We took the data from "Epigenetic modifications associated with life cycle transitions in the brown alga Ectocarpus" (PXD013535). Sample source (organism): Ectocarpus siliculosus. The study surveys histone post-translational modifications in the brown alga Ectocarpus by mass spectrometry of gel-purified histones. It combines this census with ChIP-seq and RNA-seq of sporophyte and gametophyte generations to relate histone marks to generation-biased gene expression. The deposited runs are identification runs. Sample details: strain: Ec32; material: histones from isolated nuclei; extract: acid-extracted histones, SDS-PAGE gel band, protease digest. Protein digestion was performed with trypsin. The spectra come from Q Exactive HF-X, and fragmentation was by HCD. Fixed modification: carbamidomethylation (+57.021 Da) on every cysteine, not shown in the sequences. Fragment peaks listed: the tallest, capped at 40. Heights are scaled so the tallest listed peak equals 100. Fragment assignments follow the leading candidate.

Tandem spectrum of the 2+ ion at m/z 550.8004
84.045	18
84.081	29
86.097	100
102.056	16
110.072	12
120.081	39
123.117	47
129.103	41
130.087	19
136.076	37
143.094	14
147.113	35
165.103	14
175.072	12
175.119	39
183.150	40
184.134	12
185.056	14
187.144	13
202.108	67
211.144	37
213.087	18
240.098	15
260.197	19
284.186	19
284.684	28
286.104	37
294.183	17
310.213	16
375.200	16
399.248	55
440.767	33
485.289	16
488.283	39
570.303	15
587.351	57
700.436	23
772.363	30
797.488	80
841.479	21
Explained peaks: 84.045 (Imm-E-H2O), 86.097 (Imm-L/I), 102.056 (Imm-E), 175.072 (a2), 175.119 (y1), 183.150 (internal-PL-CO), 185.056 (b2-H2O), 211.144 (internal-PL), 286.104 (b3-H2O), 294.183 (y5 2+), 310.213 (internal-PLV), 375.200 (y3), 399.248 (y7 2+), 440.767 (y8-H2O 2+), 488.283 (y4), 587.351 (y5), 700.436 (y6), 797.488 (y7)
Candidate peptides:
- DSTPLVLAER [99%]
Modifications: none; Mass error: -1.0 ppm; Intensity explained: 54%; Backbone bonds with an ion: 6 of 9; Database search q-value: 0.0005; Protein match: SnoaL-like domain-containing protein (Esi_0169_0042, D7FMF8); Species: Ectocarpus siliculosus; Observed mass: 1099.586 Da; Order not shown by the fragments: D1-T3, A8-E9